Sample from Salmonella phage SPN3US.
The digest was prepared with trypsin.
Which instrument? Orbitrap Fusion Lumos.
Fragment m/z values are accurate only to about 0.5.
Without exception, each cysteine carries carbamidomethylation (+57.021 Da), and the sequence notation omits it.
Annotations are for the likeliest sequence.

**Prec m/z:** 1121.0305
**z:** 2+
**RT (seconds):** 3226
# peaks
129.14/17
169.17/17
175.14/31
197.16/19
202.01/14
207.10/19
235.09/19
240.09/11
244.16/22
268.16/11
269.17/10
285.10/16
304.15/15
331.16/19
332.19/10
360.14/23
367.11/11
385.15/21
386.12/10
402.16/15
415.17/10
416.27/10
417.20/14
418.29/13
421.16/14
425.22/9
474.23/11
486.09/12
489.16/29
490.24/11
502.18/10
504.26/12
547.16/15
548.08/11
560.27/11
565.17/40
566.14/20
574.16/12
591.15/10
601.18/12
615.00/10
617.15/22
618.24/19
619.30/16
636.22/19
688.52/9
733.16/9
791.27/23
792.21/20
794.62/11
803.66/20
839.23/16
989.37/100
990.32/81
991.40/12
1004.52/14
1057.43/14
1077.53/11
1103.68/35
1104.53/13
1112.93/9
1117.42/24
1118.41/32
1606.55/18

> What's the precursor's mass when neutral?
By the relation M = (m/z − 1.00728) × 2, M is 2240.046 Da.

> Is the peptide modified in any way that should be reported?
No reportable modification.

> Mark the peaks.
175.14 -> y1; 791.27 -> y6; 989.37 -> y8; 1117.42 -> y9; 1077.53 -> y18(2+); 235.09 -> b2; 636.22 -> b6; 733.16 -> b7; 207.10 -> a2; 304.15 -> y2 or b3-18; 547.16 -> b5-18 or y4-18; 565.17 -> y4 or b5

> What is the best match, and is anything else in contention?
{"SFSNEAPVYEKPTPENFER": 0.99}

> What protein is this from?
Putative nuclease SbcCD D subunit (SPN3US_0027, G5DEC0), residues 340 to 358.

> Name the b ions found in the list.
b2, b6 and b7.